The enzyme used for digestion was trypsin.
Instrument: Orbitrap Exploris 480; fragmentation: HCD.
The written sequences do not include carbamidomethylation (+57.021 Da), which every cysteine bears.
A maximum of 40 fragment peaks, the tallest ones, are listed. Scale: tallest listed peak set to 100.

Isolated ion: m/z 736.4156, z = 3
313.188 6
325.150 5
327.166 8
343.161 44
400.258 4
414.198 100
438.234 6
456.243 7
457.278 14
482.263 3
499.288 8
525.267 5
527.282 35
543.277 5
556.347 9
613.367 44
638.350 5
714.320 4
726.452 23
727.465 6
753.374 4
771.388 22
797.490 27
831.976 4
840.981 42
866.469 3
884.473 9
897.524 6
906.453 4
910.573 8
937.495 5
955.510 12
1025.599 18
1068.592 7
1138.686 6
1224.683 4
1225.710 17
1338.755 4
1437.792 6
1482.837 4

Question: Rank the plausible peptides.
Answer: DVQAIPTGSISLDIALGVGGVPK
Certainty: confident
Alternatives: n/a

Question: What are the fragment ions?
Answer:
| m/z | ion |
|---|---|
| 414.198 | b4 |
| 613.367 | y7 |
| 343.161 | b3 |
| 840.981 | y18²⁺ |
| 527.282 | b5 |
| 797.490 | y9 |
| 726.452 | y8 |
| 1025.599 | y11 |
| 1225.710 | y13 |
| 457.278 | y5 |
| 556.347 | y6 |
| 910.573 | y10 |
| 499.288 | a5 |
| 456.243 | int. PTGSI |
| 1138.686 | y12 |
| 897.524 | y19²⁺ |
| 313.188 | int. QAI |
| 543.277 | int. PTGSIS |
| 325.150 | b3-H2O |
| 400.258 | y4 |
| 831.976 | y18-H2O²⁺ |

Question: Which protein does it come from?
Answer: Protein RecA 2 (recA2, P48292), residues 39 to 61; the same sequence is also encoded elsewhere (other genes: 1).

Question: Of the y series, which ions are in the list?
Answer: y4, y5, y6, y7, y8, y9, y10, y11, y12, y13, y18 and y19.

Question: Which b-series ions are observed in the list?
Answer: b3, b4 and b5.

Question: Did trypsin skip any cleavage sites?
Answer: No site was missed.